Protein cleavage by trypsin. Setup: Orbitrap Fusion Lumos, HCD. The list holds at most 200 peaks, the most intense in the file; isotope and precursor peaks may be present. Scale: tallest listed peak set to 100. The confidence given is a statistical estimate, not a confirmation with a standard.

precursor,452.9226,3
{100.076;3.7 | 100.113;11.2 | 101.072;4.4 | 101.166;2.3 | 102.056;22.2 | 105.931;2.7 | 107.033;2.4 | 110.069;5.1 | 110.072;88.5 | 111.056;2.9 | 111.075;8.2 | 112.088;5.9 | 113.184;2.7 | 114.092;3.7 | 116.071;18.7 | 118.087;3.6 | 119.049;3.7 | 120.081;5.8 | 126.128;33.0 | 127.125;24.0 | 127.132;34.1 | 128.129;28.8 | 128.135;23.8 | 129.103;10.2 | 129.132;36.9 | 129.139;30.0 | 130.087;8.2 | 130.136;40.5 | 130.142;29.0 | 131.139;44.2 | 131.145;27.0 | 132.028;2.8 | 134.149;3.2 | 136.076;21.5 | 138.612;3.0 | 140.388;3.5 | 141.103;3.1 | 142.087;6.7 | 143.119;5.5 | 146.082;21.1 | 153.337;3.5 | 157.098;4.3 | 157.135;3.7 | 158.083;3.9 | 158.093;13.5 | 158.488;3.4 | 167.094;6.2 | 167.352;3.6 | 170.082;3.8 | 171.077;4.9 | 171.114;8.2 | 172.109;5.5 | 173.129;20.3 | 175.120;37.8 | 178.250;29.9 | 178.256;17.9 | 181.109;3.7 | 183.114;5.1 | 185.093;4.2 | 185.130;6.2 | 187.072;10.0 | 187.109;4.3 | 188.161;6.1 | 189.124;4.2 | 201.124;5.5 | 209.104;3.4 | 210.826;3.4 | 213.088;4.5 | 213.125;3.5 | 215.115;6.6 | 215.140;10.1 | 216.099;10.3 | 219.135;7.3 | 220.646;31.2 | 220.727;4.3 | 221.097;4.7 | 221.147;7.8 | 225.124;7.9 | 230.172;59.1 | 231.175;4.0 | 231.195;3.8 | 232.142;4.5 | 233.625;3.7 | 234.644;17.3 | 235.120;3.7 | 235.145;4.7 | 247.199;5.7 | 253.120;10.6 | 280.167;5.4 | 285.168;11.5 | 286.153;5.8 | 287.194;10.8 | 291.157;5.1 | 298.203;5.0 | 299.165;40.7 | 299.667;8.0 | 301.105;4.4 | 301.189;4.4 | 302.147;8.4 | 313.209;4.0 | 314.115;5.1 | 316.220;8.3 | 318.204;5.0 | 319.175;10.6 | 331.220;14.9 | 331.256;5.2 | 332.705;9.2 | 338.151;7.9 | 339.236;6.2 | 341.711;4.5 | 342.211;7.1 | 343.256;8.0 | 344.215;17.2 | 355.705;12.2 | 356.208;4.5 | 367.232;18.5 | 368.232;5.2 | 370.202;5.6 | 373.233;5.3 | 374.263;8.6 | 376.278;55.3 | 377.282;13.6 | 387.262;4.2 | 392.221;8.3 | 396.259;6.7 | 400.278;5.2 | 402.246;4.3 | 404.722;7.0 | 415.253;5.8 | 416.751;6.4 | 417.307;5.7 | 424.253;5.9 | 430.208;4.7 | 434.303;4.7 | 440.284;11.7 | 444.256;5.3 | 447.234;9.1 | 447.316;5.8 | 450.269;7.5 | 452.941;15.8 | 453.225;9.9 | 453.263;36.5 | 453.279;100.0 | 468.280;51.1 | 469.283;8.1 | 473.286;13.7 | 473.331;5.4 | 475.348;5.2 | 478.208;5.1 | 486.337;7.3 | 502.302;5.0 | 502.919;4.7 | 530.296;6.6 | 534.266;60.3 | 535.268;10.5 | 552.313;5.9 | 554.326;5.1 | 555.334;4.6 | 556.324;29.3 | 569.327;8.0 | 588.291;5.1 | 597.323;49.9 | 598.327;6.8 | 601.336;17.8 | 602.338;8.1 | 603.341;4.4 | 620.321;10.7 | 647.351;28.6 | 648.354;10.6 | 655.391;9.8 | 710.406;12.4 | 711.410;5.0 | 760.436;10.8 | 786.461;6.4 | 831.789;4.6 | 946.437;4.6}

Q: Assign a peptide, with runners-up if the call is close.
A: (+229.16)-THELISQSGR - secure, 99%

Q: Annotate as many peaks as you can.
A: y1 at 175.120; y2 at 232.142; y3 at 319.175; y4 at 447.234; y5 at 534.266; y6 at 647.351; y7 at 760.436; b1 at 331.220; b2 at 468.280; b2^2+ at 234.644; b3 at 597.323; b3^2+ at 299.165; b4 at 710.406; b4^2+ at 355.705; y1-17 at 158.093; y2-17 at 215.115; y3-17 at 302.147; y4-17 at 430.208; b2-18 at 450.269; a2 at 440.284; a3 at 569.327; immonium Q at 101.072; immonium E at 102.056; immonium H at 110.072; immonium R-17 at 112.088; cleaved tag at 230.172; tag reporter at 126.128; tag reporter at 127.125; tag reporter at 127.132; tag reporter at 128.129; tag reporter at 128.135; tag reporter at 129.132; tag reporter at 129.139; tag reporter at 130.136; tag reporter at 130.142; tag reporter at 131.139; tag reporter at 131.145; immonium H iso1 at 111.075; cleaved tag iso1 at 231.175; b2^2+ iso1 at 235.145; b3^2+ iso1 at 299.667; b4^2+ iso1 at 356.208; b2 iso1 at 469.283; y5 iso1 at 535.268; b3 iso1 at 598.327; y6 iso1 at 648.354; b4 iso1 at 711.410